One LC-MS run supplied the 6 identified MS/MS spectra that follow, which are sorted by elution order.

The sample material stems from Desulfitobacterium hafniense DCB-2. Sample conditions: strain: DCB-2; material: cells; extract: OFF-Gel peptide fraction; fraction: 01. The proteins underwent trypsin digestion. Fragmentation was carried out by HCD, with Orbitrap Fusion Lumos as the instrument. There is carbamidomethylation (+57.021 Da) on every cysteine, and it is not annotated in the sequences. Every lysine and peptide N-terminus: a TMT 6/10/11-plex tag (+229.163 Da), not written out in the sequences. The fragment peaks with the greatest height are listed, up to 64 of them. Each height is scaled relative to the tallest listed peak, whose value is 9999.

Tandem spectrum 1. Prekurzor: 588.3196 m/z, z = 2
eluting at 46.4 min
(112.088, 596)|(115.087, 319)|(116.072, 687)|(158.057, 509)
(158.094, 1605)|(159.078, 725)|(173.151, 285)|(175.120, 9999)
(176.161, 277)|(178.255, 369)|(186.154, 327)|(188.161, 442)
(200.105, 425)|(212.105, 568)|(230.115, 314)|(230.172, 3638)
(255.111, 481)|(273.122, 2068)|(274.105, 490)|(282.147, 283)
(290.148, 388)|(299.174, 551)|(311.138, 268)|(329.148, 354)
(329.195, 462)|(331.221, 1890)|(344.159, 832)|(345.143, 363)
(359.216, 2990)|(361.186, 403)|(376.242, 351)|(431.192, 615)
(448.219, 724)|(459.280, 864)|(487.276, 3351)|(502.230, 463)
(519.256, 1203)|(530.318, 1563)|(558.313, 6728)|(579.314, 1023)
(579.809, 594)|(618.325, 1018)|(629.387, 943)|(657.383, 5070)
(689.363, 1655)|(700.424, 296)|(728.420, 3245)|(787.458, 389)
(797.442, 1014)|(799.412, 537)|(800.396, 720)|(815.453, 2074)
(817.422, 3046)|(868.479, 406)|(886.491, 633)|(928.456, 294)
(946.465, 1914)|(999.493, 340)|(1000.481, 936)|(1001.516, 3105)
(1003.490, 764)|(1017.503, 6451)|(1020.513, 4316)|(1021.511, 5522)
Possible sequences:
1. EQAVASADR (confidence 99%)
Mods: only the fixed ones
Formula: C45[13C]4H83N14[15N]O18
Intensity explained: 73%
Taxon: Desulfitobacterium hafniense
Residues whose order the peaks leave open: none
Explained peaks:
175.120,y(1)
290.148,y(2)
361.186,y(3)
448.219,y(4)
519.256,y(5)
618.325,y(6)
689.363,y(7)
817.422,y(8)
359.216,b(1)
487.276,b(2)
558.313,b(3)
657.383,b(4)
728.420,b(5)
815.453,b(6)
886.491,b(7)
1001.516,b(8)
158.094,y(1)-NH3
273.122,y(2)-NH3
344.159,y(3)-NH3
431.192,y(4)-NH3
502.230,y(5)-NH3
799.412,y(8)-H2O
800.396,y(8)-NH3
797.442,b(6)-H2O
868.479,b(7)-H2O
331.221,a(1)
459.280,a(2)
530.318,a(3)
629.387,a(4)
700.424,a(5)
787.458,a(6)
579.314,precursor-H2O²⁺
579.809,precursor-NH3²⁺
159.078,AS internal
200.105,QA internal
212.105,ASA-H2O internal
230.115,ASA internal
274.105,SAD internal
299.174,QAV internal
345.143,ASAD internal
112.088,imm. R-NH3
230.172,whole tag

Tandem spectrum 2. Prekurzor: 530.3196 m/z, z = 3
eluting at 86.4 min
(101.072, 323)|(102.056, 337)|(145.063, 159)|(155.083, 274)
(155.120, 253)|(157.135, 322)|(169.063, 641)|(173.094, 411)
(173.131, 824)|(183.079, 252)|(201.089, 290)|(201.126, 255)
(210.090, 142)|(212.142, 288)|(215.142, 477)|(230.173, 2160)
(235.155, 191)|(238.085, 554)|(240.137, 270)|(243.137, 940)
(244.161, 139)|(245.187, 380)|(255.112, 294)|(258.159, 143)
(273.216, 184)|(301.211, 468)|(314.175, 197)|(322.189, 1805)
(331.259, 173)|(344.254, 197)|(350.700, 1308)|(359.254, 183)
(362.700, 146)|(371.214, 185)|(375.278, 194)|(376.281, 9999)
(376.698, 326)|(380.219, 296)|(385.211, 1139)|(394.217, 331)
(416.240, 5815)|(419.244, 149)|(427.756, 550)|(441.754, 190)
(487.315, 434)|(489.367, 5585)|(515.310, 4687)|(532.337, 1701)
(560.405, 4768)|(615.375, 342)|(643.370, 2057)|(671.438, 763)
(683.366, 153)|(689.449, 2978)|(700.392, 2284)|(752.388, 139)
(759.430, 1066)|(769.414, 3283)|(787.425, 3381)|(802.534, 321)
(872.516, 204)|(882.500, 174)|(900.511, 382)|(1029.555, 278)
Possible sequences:
1. ADVQGSIEALK (confidence 99%)
Mods: only the fixed ones
Formula: C64[13C]8H123N15[15N]2O22
Intensity explained: 82%
Taxon: Desulfitobacterium hafniense
Residues whose order the peaks leave open: none
Explained peaks:
376.281,y(1)
489.367,y(2)
245.187,y(2)²⁺
560.405,y(3)
689.449,y(4)
802.534,y(5)
301.211,b(1)
416.240,b(2)
515.310,b(3)
643.370,b(4)
700.392,b(5)
787.425,b(6)
900.511,b(7)
1029.555,b(8)
359.254,y(1)-NH3
671.438,y(4)-H2O
683.366,b(5)-NH3
769.414,b(6)-H2O
882.500,b(7)-H2O
273.216,a(1)
487.315,a(3)
615.375,a(4)
759.430,a(6)
872.516,a(7)
145.063,GS internal
173.094,EA-CO internal
173.131,SI-CO internal
183.079,EA-H2O internal
201.089,EA internal
201.126,SI internal
215.142,IE-CO internal
243.137,IE internal
314.175,IEA internal
101.072,imm. Q
102.056,imm. E
230.173,whole tag

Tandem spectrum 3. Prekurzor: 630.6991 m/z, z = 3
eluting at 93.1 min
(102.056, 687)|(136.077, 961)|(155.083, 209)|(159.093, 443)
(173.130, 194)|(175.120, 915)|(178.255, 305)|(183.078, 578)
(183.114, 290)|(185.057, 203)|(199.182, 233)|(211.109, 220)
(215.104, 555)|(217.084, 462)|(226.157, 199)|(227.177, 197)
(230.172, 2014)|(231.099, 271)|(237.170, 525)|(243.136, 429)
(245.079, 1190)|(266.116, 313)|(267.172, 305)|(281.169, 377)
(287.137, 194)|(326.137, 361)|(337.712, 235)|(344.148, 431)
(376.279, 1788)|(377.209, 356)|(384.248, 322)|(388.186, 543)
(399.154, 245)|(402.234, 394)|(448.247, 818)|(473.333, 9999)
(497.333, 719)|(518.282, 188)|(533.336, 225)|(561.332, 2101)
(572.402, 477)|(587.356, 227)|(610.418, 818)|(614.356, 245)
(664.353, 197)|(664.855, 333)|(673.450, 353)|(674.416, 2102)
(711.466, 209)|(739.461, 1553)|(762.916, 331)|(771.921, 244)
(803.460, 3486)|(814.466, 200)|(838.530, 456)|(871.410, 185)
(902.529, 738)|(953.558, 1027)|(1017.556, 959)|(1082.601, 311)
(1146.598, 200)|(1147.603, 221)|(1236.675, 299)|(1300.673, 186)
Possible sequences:
1. M[Oxidation]ALLEVDEATVPK (confidence 99%)
Mods: oxidation on M1
Formula: C78[13C]8H146N16[15N]2O26S
Intensity explained: 78%
Taxon: Desulfitobacterium hafniense
Residues whose order the peaks leave open: none
Explained peaks:
376.279,y(1)
473.333,y(2)
237.170,y(2)²⁺
572.402,y(3)
673.450,y(4)
377.209,b(1)
448.247,b(2)
561.332,b(3)
674.416,b(4)
803.460,b(5)
902.529,b(6)
1017.556,b(7)
1146.598,b(8)
384.248,b(2)-CH4SO
497.333,b(3)-CH4SO
610.418,b(4)-CH4SO
739.461,b(5)-CH4SO
838.530,b(6)-CH4SO
953.558,b(7)-CH4SO
1082.601,b(8)-CH4SO
1300.673,b(10)-H2O
533.336,a(3)
199.182,LL-CO internal
215.104,VD internal
217.084,DE-CO internal
227.177,LL internal
243.136,LE internal
245.079,DE internal
326.137,EVD-H2O internal
344.148,EVD internal
102.056,imm. E
230.172,whole tag
1147.603,b(8)+i

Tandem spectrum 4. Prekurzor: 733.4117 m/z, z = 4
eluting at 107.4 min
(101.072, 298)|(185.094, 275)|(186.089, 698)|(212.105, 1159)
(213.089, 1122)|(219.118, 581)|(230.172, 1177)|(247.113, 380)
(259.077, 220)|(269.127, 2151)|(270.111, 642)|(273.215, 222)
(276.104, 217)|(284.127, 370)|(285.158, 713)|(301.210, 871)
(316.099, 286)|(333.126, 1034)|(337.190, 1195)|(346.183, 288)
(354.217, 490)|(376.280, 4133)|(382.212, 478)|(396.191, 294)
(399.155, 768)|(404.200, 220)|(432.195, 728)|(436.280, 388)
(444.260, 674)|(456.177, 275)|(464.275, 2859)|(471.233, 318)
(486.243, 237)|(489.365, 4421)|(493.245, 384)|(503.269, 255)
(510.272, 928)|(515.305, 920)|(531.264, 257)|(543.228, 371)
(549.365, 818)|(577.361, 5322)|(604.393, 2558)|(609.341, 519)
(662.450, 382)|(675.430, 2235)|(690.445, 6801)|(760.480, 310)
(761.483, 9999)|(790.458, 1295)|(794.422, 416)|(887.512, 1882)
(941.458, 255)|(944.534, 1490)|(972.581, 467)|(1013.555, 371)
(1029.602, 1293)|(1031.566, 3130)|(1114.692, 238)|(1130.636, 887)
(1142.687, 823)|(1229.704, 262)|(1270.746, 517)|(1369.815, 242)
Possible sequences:
1. AYILAPNGLQVGQM[Oxidation]VVSGPDADIK (confidence 99%)
Mods: oxidation on M14
Formula: C125[13C]8H218N30[15N]2O39S
Intensity explained: 91%
Taxon: Desulfitobacterium hafniense
Residues whose order the peaks leave open: P6-N7, G12-M14
Explained peaks:
376.280,y(1)
489.365,y(2)
604.393,y(3)
675.430,y(4)
790.458,y(5)
887.512,y(6)
444.260,y(6)²⁺
944.534,y(7)
1031.566,y(8)
1130.636,y(9)
1229.704,y(10)
301.210,b(1)
464.275,b(2)
577.361,b(3)
690.445,b(4)
761.483,b(5)
972.581,b(7)
1029.602,b(8)
1142.687,b(9)
1270.746,b(10)
1369.815,b(11)
1013.555,y(8)-H2O
273.215,a(1)
436.280,a(2)
549.365,a(3)
662.450,a(4)
1114.692,a(9)
185.094,PD-CO internal
186.089,GQ internal
212.105,PN internal
213.089,PD internal
219.118,M[Oxidation]V-CO internal
247.113,M[Oxidation]V internal
269.127,PNG internal
270.111,GPD internal
276.104,QM[Oxidation] internal
284.127,PDA internal
285.158,NGL internal
333.126,GQM[Oxidation] internal
346.183,M[Oxidation]VV internal
382.212,PNGL internal
399.155,PDAD internal
432.195,VGQM[Oxidation] internal
510.272,PNGLQ internal
609.341,PNGLQV internal
101.072,imm. Q
230.172,whole tag

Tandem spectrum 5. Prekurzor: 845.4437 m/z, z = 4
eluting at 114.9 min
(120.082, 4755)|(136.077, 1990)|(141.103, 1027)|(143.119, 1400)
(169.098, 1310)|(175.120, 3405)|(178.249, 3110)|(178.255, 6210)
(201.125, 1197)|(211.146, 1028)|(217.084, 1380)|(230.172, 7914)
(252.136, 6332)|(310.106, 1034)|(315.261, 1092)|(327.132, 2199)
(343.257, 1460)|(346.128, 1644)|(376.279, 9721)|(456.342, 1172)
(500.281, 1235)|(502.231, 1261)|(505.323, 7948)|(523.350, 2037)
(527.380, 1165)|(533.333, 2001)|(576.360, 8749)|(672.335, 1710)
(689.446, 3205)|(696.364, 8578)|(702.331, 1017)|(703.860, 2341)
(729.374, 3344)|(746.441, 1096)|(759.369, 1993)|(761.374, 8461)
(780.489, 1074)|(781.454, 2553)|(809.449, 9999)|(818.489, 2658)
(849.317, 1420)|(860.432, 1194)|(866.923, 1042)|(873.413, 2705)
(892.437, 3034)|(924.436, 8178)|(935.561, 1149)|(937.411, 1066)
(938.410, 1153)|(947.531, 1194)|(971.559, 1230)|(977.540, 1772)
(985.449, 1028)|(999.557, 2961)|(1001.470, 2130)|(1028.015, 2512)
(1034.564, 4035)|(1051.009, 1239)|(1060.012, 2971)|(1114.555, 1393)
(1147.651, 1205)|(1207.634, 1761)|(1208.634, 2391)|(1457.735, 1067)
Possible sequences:
1. ILAM[Oxidation]TSHPYM[Oxidation]DPNDLTGIISEELAEK (confidence 99%)
Mods: oxidation on M4 and oxidation on M10
Formula: C142[13C]8H242N32[15N]2O49S2
Intensity explained: 51%
Taxon: Desulfitobacterium hafniense
Residues whose order the peaks leave open: M4-H7, P8-M10, P12-N13, L15-G17
Explained peaks:
376.279,y(1)
505.323,y(2)
576.360,y(3)
689.446,y(4)
818.489,y(5)
947.531,y(6)
1034.564,y(7)
1147.651,y(8)
343.257,b(1)
456.342,b(2)
527.380,b(3)
999.557,b(7)
500.281,b(7)²⁺
703.860,b(10)²⁺
761.374,b(11)²⁺
866.923,b(13)²⁺
924.436,b(14)²⁺
1060.012,b(17)²⁺
935.561,b(7)-CH4SO
1457.735,b(11)-CH4SO
1051.009,b(17)-H2O²⁺
315.261,a(1)
971.559,a(7)
201.125,IS internal
217.084,SE internal
327.132,DPN internal
346.128,SEE internal
136.077,imm. Y
230.172,whole tag

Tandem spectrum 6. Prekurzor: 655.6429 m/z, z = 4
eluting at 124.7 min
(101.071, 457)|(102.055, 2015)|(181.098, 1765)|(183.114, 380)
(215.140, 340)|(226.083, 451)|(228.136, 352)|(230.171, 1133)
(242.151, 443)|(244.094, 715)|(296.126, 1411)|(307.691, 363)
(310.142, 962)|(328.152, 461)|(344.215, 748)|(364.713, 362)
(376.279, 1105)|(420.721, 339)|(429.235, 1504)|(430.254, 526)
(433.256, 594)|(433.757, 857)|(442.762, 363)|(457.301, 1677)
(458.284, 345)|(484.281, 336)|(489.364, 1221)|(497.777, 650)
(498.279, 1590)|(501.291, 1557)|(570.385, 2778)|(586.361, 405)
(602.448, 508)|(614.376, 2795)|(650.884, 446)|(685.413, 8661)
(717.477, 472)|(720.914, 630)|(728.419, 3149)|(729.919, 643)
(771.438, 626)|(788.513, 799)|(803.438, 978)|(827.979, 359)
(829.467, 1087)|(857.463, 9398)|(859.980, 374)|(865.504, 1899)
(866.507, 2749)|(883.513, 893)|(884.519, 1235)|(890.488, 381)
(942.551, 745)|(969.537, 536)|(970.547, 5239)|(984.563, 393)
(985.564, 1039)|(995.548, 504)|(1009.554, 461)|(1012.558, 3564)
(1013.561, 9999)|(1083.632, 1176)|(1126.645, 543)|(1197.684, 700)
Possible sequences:
1. VEQLKDEGTM[Oxidation]ILADLIK (confidence 90%)
Mods: oxidation on M10
Formula: C108[13C]12H206N23[15N]3O35S
Intensity explained: 13%
Taxon: Desulfitobacterium hafniense
Residues whose order the peaks leave open: V1-E2, Q3-D6, G8-T9
Explained peaks:
376.279,y(1)
489.364,y(2)
602.448,y(3)
717.477,y(4)
788.513,y(5)
458.284,b(2)
586.361,b(6)²⁺
650.884,b(7)²⁺
729.919,b(9)²⁺
803.438,b(10)²⁺
859.980,b(11)²⁺
1009.554,b(14)²⁺
720.914,b(9)-H2O²⁺
101.071,imm. Q
102.055,imm. E
230.171,whole tag